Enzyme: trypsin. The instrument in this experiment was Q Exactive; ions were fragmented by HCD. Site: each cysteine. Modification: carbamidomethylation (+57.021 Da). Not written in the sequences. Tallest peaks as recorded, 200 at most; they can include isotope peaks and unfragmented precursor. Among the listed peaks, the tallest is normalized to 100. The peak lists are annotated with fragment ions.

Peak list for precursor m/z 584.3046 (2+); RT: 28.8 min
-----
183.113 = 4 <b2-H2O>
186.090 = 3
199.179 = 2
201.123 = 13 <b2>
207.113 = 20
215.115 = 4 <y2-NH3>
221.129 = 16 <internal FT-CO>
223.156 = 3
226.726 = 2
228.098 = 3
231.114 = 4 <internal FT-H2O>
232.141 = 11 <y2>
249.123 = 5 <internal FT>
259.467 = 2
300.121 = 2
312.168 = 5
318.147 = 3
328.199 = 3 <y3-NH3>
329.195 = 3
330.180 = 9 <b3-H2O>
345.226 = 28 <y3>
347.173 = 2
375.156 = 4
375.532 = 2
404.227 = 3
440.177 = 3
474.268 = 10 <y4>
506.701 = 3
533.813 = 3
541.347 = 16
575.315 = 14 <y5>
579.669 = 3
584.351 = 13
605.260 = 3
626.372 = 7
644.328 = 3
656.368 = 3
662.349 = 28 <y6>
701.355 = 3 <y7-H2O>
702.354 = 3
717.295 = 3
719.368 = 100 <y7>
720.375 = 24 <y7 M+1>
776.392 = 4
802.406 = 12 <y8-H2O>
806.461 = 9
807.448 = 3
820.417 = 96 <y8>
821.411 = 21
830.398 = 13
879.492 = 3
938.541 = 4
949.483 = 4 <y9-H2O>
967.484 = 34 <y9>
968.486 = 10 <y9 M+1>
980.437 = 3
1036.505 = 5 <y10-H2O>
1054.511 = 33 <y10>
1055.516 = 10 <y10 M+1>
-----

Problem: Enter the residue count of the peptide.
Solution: Residues: 11.

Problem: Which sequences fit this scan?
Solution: LSFTGSTEIGR - near certain, 99%

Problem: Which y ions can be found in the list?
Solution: y2, y3, y4, y5, y6, y7, y8, y9 and y10.

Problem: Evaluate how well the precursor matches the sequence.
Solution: The error is +1.3 ppm, given a calculated m/z of 584.3039.